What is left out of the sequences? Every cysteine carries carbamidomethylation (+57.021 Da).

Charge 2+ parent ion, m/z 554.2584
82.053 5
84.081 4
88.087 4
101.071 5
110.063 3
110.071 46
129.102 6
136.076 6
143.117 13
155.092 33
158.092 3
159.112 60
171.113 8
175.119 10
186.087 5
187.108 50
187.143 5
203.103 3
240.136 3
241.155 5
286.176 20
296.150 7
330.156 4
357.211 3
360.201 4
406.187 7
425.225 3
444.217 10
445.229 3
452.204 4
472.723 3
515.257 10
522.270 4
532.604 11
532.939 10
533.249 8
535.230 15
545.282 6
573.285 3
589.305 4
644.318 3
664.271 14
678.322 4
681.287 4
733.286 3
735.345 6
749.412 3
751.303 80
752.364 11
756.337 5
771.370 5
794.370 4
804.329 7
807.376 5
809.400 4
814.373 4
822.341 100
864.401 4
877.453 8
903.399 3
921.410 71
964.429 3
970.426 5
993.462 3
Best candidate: SVVASEECAR
Estimated confidence: 99%
Modifications: only the fixed ones
Calculated monoisotopic mass: 1106.5026 Da
Precursor mass error: -0.3 ppm
Protein match: Long-chain fatty acid CoA ligase, putative (TGME49_243800, S8FA45)
Position in protein: 172-181
Observed mass: 1106.502 Da
Order not shown by the fragments: S1-V2, C8-A9
Fragment ions: 143.12 (int(VA-CO)); 158.09 (y1-NH3); 159.11 (a2); 171.11 (int(VA)); 175.12 (y1); 187.11 (b2); 286.18 (b3); 357.21 (b4); 406.19 (y3); 452.20 (y8-H2O++); 535.23 (y4); 573.29 (b6); 664.27 (y5); 733.29 (y6-H2O); 751.30 (y6); 804.33 (y7-H2O); 822.34 (y7); 903.40 (y8-H2O); 921.41 (y8)

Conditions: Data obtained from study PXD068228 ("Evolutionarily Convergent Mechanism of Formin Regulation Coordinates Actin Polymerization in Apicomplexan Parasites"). Source organism: Toxoplasma gondii ME49. Sample details: strain: ME49; extract: in-gel tryptic digest. Proteins were subjected to digestion with trypsin. Spectra were acquired on Orbitrap Eclipse.